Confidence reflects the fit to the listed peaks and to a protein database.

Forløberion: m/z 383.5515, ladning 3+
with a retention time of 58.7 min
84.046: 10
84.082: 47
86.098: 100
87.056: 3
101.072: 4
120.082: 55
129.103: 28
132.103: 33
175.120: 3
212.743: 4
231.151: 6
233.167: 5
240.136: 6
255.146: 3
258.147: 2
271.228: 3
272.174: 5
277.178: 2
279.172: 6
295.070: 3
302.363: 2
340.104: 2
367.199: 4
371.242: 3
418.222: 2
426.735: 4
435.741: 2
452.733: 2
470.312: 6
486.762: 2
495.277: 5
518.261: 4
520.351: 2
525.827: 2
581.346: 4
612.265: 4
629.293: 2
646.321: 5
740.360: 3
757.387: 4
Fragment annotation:
ion	m/z
imm. E-H2O	84.046
imm. K-NH3	84.082
imm. L/I	86.098
imm. N	87.056
imm. Q	101.072
imm. F	120.082
y(1)	132.103
b(2)-H2O	240.136
b(2)	258.147
y(2)	279.172
b(7)-H2O 2+	426.735
b(7) 2+	435.741
y(4)	520.351
b(5)-NH3	612.265
b(5)	629.293
b(6)-NH3	740.360
b(6)	757.387
Candidates:
1. KEENQKIFL, 0.99
Modified residues: none
Elemental formula: C52H85N13O16
Precursor mass error: +7.8 ppm
Explained intensity: 73%
Cleavages seen: 5 of 8
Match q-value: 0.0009
Source protein: Tubby-related protein 3 (TULP3, O75386)
Organism: Homo sapiens
Precursor neutral mass: 1147.633 Da

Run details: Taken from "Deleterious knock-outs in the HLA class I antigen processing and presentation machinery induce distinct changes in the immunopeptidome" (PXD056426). The sample was sourced from Homo sapiens. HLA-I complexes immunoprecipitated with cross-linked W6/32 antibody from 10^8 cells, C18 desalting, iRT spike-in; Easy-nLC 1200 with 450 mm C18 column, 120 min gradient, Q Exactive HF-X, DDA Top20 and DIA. The sample: strain: HAP1; material: cultured cells; extract: HLA class I immunopeptides (W6/32 immunoprecipitation). Protease treatment was omitted before the peptides were measured. MS/MS fragmentation: HCD.